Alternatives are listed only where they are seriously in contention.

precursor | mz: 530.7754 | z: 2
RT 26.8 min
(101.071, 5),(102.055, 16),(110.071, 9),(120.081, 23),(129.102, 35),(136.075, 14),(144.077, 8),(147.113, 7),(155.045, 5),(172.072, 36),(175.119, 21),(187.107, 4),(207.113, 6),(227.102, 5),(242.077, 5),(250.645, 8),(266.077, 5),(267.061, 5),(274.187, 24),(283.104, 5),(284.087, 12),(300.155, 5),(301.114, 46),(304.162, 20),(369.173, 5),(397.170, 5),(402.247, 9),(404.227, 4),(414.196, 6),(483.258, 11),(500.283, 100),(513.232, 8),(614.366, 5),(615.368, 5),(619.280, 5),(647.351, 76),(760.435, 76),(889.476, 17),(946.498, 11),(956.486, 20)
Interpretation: NGELFPEVR (prob. 0.99)
Elemental formula: C47H73N13O15
Theoretical neutral mass: 1059.5349 Da
Precursor mass error: +1.3 ppm
Bond coverage: 7 of 8
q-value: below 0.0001
Neutral mass: 1059.536 Da
Residues the ladder does not order: P6-E7
Ions assigned: 500.283 (y4); 760.435 (y6); 647.351 (y5); 301.114 (b3); 172.072 (b2); 274.187 (y2); 120.081 (Imm-F); 175.119 (y1); 889.476 (y7); 102.055 (Imm-E); 284.087 (b3-NH3); 946.498 (y8); 483.258 (y4-NH3); 144.077 (a2); 250.645 (y4++); 414.196 (b4); 300.155 (internal GEL); 227.102 (internal PE); 397.170 (b4-NH3); 283.104 (b3-H2O); 155.045 (b2-NH3)

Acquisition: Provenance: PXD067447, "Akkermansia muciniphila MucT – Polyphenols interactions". Sample: Akkermansia muciniphila ATCC BAA-835. Protease for the digest: trypsin. Which instrument and fragmentation? Orbitrap Exploris 480 and HCD.